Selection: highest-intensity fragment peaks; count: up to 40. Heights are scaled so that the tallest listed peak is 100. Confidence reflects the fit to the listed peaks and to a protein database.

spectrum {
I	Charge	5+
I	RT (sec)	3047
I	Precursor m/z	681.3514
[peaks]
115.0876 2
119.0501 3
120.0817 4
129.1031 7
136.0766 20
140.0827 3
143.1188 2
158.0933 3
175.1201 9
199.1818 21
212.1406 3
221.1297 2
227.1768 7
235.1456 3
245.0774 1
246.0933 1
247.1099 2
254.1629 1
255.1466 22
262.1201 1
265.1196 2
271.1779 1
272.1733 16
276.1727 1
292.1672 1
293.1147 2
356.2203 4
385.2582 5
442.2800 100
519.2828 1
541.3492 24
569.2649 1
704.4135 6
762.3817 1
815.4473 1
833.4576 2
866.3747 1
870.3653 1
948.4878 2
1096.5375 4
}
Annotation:
y(1) +R 175.1201
y(2) +P 272.1733
y(3) +L 385.2582
y(4) +G 442.2800
y(5) +V 541.3492
y(5)++ 271.1779
y(6) +Y 704.4135
y(7) +E 833.4576
y(8) +D 948.4878
b(2) +LI 227.1768
b(3) +E 356.2203
b(4) +Y 519.2828
b(9) 1096.5375
y(1)-NH3 158.0933
y(2)-H2O 254.1629
y(2)-NH3 255.1466
y(7)-H2O 815.4473
a(2) 199.1818
int DE 245.0774
int NM 246.0933
int FN 262.1201
int EY-CO 265.1196
int FK 276.1727
int YK 292.1672
int EY 293.1147
int IEYY 569.2649
F immonium 120.0817
Y immonium 136.0766
Likeliest peptide: LIEYYKNGDLSFKYVKTFNMDEYVGLPR [probable, 90%]
Elemental formula: C159H236N36O45S | Calculated monoisotopic mass: 3401.7006 Da | From protein: Glucosamine-6-phosphate deaminase 1 (GNPDA1, P46926) | Location: 52-79 | Observed mass: 3401.721 Da | Residues whose order the peaks leave open: Y5-D9, L10-M20

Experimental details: organism=Homo sapiens. The peptides result from digestion with trypsin. Fragmented using HCD.